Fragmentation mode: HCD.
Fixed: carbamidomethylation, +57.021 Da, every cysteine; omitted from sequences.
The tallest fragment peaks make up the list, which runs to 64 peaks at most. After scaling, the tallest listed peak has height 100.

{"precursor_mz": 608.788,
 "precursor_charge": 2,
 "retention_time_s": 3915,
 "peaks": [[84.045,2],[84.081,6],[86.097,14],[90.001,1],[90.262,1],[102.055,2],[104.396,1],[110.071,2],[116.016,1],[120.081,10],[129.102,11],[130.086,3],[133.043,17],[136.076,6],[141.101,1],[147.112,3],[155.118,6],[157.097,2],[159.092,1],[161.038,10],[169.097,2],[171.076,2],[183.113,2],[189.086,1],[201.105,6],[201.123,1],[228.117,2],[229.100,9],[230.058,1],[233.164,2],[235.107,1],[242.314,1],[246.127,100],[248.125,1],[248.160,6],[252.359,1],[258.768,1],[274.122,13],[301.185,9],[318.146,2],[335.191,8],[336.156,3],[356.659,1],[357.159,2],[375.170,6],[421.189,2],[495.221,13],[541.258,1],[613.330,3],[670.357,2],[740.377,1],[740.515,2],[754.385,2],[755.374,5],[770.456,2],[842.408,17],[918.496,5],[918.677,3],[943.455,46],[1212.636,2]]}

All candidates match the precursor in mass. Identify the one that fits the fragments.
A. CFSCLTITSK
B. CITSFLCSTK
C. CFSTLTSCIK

B: CITSFLCSTK. Matched b and y ions: 2 for A, 9 for B and 1 for C.

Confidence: 99%
Fragment assignments: 84.081 = Imm-K-NH3; 86.097 = Imm-L/I; 120.081 = Imm-F; 129.102 = y1-H2O+; 130.086 = y1-NH3+; 133.043 = a1+; 147.112 = y1+; 171.076 = int. TS-H2O; 189.086 = int. TS; 235.107 = int. SF; 246.127 = a2+; 248.160 = y2+; 274.122 = b2+; 318.146 = int. TSF-H2O; 335.191 = y3+; 336.156 = int. TSF; 357.159 = b3-H2O+; 375.170 = b3+; 421.189 = int. FLC; 495.221 = y4+; 755.374 = y6+; 842.408 = y7+; 943.455 = y8+